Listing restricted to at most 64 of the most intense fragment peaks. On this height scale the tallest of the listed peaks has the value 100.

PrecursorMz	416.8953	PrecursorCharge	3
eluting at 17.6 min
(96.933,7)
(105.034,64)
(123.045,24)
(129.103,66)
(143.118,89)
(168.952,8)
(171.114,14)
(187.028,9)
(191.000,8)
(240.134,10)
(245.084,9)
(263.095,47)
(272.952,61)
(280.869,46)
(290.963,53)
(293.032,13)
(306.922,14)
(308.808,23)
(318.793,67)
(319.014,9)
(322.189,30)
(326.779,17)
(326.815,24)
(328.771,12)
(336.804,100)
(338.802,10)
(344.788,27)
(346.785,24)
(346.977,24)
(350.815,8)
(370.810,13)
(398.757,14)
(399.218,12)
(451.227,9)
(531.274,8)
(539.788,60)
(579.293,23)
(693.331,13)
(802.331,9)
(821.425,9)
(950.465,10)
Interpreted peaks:
322.189	y2 +FR
451.227	y3 +E
579.293	y5 +GA
693.331	y6 +N
821.425	y7 +K
950.465	y8 +E
539.788	y9^2+ +K
171.114	b2 +AV
531.274	y9-NH3^2+
143.118	a2
Best hit: AVKEKNGAEFR
Conf.: confident, 99%
PTMs: none
Theoretical neutral mass: 1247.6622 Da
Error: +1.5 ppm
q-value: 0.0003
Order not shown by the fragments: A1-V2, G7-A8, F10-R11

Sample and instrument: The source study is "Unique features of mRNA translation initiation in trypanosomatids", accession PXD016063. The study covers Leishmania tarentolae and Trypanosoma cruzi strain CL Brener. Enzymatic digestion was performed using trypsin. The data come from Q Exactive.